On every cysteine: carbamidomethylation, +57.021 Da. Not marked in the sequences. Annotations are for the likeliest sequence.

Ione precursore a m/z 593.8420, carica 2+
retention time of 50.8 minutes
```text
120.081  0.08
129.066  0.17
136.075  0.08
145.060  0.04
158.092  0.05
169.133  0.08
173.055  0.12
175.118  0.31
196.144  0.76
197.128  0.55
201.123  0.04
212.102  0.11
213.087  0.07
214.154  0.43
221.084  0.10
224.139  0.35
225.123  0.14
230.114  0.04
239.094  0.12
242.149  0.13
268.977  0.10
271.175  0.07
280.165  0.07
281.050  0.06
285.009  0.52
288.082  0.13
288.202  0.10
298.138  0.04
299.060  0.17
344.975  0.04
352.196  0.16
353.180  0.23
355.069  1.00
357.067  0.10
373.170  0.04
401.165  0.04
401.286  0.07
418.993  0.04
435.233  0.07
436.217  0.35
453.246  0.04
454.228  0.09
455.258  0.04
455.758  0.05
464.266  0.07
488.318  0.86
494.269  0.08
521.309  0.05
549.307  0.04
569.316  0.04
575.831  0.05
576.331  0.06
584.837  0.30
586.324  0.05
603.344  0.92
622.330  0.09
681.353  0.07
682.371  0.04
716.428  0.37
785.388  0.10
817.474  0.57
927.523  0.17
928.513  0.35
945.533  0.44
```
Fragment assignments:
175.118 y1
288.202 y2
401.286 y3
488.318 y4
603.344 y5
716.428 y6
817.474 y7
945.533 y8
242.149 b2
158.092 y1-NH3
271.175 y2-NH3
586.324 y5-NH3
927.523 y8-H2O
928.513 y8-NH3
464.266 y8-H2O 2+
224.139 b2-H2O
225.123 b2-NH3
352.196 b3-H2O
353.180 b3-NH3
453.246 b4-H2O
454.228 b4-NH3
681.353 b6-H2O
214.154 a2
584.837 p-H2O 2+
201.123 SL internal
212.102 QT-H2O internal
230.114 QT internal
Match: QIQTIDSLLR
ID confidence: 99%
Chemical formula: C51H91N15O17; Calculated mass: 1185.6717 Da; Error: -1.9 ppm; Cleavages seen: 8 of 9; Source protein: AMMECR1-like protein (AMMECR1L, Q6DCA0); Species: Homo sapiens

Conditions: Species sampled: Homo sapiens. Fragmentation type: HCD.